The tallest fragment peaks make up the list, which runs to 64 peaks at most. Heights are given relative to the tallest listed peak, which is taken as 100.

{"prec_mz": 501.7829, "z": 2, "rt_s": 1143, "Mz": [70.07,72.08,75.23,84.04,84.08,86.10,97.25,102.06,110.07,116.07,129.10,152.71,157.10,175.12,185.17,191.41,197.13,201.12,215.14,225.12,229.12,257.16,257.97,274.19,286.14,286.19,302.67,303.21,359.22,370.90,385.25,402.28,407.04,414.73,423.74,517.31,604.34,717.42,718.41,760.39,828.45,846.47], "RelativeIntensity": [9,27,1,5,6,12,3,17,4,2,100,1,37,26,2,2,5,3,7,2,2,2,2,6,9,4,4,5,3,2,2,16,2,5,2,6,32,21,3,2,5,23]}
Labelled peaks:
* 129.10 = a2
* 157.10 = b2
* 604.34 = y5
* 72.08 = imm. V
* 175.12 = y1
* 846.47 = y7
* 717.42 = y6
* 102.06 = imm. E
* 402.28 = y3
* 86.10 = imm. L/I
* 286.14 = b3
* 517.31 = y4
* 84.08 = imm. K-NH3
* 84.04 = imm. E-H2O
* 828.45 = b8
* 414.73 = b8^2
* 303.21 = y2
* 302.67 = y5^2
* 286.19 = y2-NH3
* 201.12 = int LS
* 359.22 = y6^2
* 385.25 = y3-NH3
* 229.12 = int VE
* 423.74 = y7^2
Putative IDs:
1. GVELSDVKR, probability 0.99
Mods: none | Calculated mass: 1001.5506 Da | Explained intensity: 87% | Source protein: Complement component C9 (C9, Q62930) | Residues: 373-381 | Precursor neutral mass: 1001.551 Da

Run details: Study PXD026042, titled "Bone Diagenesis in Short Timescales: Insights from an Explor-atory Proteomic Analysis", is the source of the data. Sample organism: Rattus rattus. enzyme=trypsin. Instrument of acquisition: Q Exactive HF.